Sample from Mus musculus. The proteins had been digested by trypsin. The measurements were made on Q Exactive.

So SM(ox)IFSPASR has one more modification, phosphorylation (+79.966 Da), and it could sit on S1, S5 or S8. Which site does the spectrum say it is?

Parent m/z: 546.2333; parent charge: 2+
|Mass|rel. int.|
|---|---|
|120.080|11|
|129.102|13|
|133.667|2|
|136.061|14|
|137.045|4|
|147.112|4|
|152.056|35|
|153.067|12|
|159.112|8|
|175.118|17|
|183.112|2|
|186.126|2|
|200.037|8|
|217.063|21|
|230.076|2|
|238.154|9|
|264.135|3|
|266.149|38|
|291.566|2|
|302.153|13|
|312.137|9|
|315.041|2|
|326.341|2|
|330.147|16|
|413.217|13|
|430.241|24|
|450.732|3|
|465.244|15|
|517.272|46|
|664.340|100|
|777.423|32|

S(ph)M(ox)IFSPASR, with S1 as the site. It is S1, and not S5, that fits y5+ at 517.272, y6+ at 664.340 and y7+ at 777.423. S1, not S8, is consistent with y5+ at 517.272, y6+ at 664.340 and y7+ at 777.423.

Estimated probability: 0.99
Fragment annotation: Imm-F = 120.08 | y1+ = 175.12 | b2-H3PO4+ = 217.06 | b2+ = 315.04 | b3-H3PO4+ = 330.15 | y4-NH3+ = 413.22 | y4+ = 430.24 | y5+ = 517.27 | y6+ = 664.34 | y7+ = 777.42